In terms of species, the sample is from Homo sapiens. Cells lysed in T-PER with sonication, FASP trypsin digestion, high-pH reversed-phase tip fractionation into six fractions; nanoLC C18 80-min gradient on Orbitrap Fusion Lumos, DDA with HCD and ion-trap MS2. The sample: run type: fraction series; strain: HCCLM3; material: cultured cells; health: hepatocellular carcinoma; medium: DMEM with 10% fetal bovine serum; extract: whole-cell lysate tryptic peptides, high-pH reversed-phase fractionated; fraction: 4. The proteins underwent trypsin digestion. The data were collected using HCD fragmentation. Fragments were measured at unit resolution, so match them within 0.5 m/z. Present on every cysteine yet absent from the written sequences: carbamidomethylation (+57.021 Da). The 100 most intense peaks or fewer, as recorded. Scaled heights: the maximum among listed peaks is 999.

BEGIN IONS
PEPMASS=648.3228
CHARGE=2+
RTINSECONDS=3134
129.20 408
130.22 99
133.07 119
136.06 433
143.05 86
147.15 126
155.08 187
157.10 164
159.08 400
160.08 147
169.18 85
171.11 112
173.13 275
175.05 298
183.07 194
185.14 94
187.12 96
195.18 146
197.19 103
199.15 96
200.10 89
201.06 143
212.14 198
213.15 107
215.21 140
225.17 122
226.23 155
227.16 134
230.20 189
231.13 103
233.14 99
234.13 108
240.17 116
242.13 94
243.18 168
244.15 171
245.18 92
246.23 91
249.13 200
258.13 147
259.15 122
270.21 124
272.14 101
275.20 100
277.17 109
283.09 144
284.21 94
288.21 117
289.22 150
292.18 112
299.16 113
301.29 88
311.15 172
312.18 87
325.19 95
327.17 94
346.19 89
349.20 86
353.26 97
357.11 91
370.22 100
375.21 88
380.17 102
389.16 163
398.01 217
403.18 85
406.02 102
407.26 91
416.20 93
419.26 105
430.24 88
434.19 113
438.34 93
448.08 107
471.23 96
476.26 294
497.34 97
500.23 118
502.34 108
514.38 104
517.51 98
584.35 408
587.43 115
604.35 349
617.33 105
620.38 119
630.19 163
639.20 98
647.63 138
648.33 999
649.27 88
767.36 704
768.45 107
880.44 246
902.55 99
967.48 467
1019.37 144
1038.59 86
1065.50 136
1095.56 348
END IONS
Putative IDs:
1. EAGASLYQGLMR, probability 0.99
Formula: C55H90N16O18S; Mass error: -2.3 ppm; Explained intensity: 30%; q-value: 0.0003
Identified fragments: immonium Y at 136.06; y1-H2O+ at 157.10; a2+ at 173.13; y1+ at 175.05; b2-H2O+ at 183.07; b2+ at 201.06; b3-H2O+ at 240.17; b3+ at 258.13; b4-H2O+ at 311.15; b5+ at 416.20; y3+ at 419.26; y4+ at 476.26; y5+ at 604.35; precursor-H2O++ at 639.20; y6+ at 767.36; y6+ iso1 at 768.45; y7+ at 880.44; y8+ at 967.48; y9+ at 1038.59; y10+ at 1095.56